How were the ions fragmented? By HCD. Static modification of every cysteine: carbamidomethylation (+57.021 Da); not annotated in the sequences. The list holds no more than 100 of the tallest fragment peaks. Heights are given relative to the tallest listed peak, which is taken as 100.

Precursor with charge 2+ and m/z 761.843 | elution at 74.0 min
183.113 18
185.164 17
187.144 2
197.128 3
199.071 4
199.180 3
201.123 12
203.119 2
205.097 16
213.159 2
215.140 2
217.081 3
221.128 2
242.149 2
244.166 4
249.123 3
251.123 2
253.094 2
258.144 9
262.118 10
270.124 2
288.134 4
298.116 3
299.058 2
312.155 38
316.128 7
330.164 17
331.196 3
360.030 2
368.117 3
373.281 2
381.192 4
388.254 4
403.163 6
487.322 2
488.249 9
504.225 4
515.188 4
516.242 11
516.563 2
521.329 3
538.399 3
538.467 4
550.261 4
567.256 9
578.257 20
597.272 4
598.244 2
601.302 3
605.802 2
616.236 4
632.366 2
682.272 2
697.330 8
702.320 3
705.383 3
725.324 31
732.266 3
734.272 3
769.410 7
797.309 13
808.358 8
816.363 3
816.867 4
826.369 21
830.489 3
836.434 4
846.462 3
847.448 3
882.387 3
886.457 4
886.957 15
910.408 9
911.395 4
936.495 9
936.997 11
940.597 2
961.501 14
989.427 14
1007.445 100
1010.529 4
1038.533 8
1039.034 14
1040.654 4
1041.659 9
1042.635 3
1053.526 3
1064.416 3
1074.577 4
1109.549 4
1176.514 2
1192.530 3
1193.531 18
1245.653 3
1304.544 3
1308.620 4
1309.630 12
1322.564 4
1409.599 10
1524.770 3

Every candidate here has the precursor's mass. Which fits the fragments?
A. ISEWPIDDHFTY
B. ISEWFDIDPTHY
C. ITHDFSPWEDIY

Option A. Tally of matched b and y ions: 12 for A, 9 for B and 3 for C.

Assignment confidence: very strong
Peak identities:
567.256 y(4)
682.272 y(5)
797.309 y(6)
1007.445 y(8)
504.225 y(8)^2
1193.531 y(9)
597.272 y(9)^2
1322.564 y(10)
1409.599 y(11)
201.123 b(2)
330.164 b(3)
516.242 b(4)
989.427 y(8)-H2O
1304.544 y(10)-H2O
183.113 b(2)-H2O
312.155 b(3)-H2O
488.249 a(4)
368.117 internal DDH
403.163 internal SEW
515.188 internal DDHF
578.257 internal PIDDH
725.324 internal PIDDHF